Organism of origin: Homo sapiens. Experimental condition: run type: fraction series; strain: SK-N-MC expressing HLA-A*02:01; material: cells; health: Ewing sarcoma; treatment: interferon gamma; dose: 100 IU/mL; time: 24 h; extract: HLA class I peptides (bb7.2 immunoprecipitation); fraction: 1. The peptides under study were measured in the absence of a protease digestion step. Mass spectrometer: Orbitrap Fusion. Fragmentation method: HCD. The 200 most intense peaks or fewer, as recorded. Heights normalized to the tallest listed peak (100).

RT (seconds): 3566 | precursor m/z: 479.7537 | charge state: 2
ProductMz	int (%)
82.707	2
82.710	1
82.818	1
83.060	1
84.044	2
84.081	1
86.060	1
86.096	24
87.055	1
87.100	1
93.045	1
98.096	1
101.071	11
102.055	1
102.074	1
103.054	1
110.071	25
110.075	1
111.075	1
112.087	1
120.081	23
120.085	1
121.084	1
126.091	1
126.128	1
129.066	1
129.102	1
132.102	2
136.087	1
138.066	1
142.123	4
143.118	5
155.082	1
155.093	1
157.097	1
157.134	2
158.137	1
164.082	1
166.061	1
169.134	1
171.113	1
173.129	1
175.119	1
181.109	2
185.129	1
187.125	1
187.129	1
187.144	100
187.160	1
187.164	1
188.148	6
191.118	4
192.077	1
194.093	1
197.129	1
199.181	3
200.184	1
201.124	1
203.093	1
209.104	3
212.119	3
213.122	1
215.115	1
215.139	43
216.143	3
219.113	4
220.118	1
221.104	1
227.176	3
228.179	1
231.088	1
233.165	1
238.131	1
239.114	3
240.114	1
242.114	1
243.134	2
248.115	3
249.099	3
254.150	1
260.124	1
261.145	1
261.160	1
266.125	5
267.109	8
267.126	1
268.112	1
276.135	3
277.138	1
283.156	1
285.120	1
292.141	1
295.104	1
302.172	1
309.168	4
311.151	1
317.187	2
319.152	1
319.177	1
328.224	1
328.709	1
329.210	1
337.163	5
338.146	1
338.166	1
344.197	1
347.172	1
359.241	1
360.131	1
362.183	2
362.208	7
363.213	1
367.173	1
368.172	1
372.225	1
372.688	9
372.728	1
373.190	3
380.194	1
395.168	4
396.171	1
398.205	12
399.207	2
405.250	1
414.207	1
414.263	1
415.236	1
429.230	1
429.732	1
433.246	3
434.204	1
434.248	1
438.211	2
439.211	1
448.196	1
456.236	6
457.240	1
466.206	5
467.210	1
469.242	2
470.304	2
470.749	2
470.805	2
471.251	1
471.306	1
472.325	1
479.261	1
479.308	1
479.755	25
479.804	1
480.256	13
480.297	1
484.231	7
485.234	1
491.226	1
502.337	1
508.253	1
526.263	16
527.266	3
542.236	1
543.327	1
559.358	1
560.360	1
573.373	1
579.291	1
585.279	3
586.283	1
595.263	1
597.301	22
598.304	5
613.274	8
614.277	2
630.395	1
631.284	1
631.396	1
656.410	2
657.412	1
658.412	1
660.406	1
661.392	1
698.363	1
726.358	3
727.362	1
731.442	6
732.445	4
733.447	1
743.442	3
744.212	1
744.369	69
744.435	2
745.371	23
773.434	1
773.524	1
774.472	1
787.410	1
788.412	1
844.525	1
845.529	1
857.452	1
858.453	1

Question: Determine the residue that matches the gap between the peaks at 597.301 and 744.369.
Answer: Gap: 147.068 | Match: phenylalanine (F) | Residue mass: 147.068

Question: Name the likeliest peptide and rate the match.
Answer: TLFAGAHEL
Conf.: 99%

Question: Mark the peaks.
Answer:
84.044	imm. E-H2O
86.096	imm. L/I
87.100	imm. L/I M+1
101.071	AG-CO internal
102.055	imm. E
102.074	AG-CO internal M+1
110.071	imm. H
111.075	imm. H M+1
120.081	imm. F
121.084	imm. F M+1
129.066	AG internal
132.102	y1
181.109	AH-CO internal
187.144	a2
188.148	a2 M+1
191.118	FA-CO internal
197.129	b2-H2O
209.104	AH internal
215.139	b2
216.143	b2 M+1
219.113	FA internal
220.118	FA internal M+1
233.165	LF-CO internal
239.114	HE-CO internal
243.134	y2-H2O
249.099	HE-H2O internal
261.145	y2
261.160	LF internal
266.125	GAH internal
267.109	HE internal
267.126	GAH internal M+1
268.112	HE internal M+1
276.135	FAG internal
277.138	FAG internal M+1
337.163	AGAH internal
338.146	AHE internal
338.166	AGAH internal M+1
344.197	b3-H2O
347.172	FAGA internal
362.208	b3
363.213	b3 M+1
372.688	y7++
373.190	y7++ M+1
380.194	y3-H2O
395.168	GAHE internal
396.171	GAHE internal M+1
398.205	y3
399.207	y3 M+1
405.250	a4
414.207	b8++
415.236	b4-H2O
429.230	y8++
429.732	y8++ M+1
433.246	b4
434.248	b4 M+1
469.242	y4
470.749	precursor-H2O++
471.251	precursor-H2O++ M+1
479.755	precursor++
480.256	precursor++ M+1
508.253	y5-H2O
526.263	y5
527.266	y5 M+1
579.291	y6-H2O
597.301	y6
598.304	y6 M+1
698.363	b7
726.358	y7-H2O
727.362	y7-H2O M+1
744.369	y7
745.371	y7 M+1
857.452	y8
858.453	y8 M+1